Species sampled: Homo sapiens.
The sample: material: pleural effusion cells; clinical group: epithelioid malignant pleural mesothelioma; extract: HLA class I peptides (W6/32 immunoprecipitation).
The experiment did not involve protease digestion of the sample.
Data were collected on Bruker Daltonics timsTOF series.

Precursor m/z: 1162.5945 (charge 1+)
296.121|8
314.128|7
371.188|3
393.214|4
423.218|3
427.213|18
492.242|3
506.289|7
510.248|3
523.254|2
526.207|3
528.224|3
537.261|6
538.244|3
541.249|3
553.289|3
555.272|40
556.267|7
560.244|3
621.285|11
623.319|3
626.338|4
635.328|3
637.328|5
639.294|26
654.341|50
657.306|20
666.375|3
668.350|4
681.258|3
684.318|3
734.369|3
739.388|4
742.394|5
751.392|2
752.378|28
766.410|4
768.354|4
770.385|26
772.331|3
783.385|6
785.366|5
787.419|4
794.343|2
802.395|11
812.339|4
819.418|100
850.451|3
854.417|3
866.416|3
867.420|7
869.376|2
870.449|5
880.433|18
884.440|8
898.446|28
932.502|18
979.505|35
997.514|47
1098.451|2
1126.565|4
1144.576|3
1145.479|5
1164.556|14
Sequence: ETIPSEIQVF - confident, 99%
PTMs: none
Molecular formula: C53H83N11O18
Calculated monoisotopic mass: 1161.5918 Da
Matched intensity: 76%
Protein match: 2'-5'-oligoadenylate synthase-like protein (OASL, Q15646)
Protein's organism: Homo sapiens
Assignments:
296.121|8 (int. PSE-H2O)
314.128|7 (int. PSE)
371.188|3 (int. EIQ)
393.214|4 (y3)
423.218|3 (n/a)
427.213|18 (int. IPSE)
492.242|3 (n/a)
506.289|7 (y4)
510.248|3 (b5-H2O)
523.254|2 (n/a)
526.207|3 (n/a)
528.224|3 (n/a)
537.261|6 (n/a)
538.244|3 (n/a)
541.249|3 (n/a)
553.289|3 (n/a)
555.272|40 (int. PSEIQ)
556.267|7 (int. PSEIQ isotope)
560.244|3 (n/a)
621.285|11 (n/a)
623.319|3 (n/a)
626.338|4 (n/a)
635.328|3 (y5)
637.328|5 (n/a)
639.294|26 (b6-H2O)
654.341|50 (int. PSEIQV)
657.306|20 (b6)
666.375|3 (n/a)
668.350|4 (n/a)
681.258|3 (n/a)
684.318|3 (n/a)
734.369|3 (n/a)
739.388|4 (n/a)
742.394|5 (a7)
751.392|2 (n/a)
752.378|28 (b7-H2O)
766.410|4 (n/a)
768.354|4 (n/a)
770.385|26 (b7)
772.331|3 (n/a)
783.385|6 (n/a)
785.366|5 (n/a)
787.419|4 (n/a)
794.343|2 (n/a)
802.395|11 (y7-NH3)
812.339|4 (n/a)
819.418|100 (y7)
850.451|3 (n/a)
854.417|3 (n/a)
866.416|3 (n/a)
867.420|7 (n/a)
869.376|2 (n/a)
870.449|5 (a8)
880.433|18 (b8-H2O)
884.440|8 (n/a)
898.446|28 (b8)
932.502|18 (y8)
979.505|35 (b9-H2O)
997.514|47 (b9)
1098.451|2 (n/a)
1126.565|4 (n/a)
1144.576|3 (prec-H2O)
1145.479|5 (n/a)
1164.556|14 (n/a)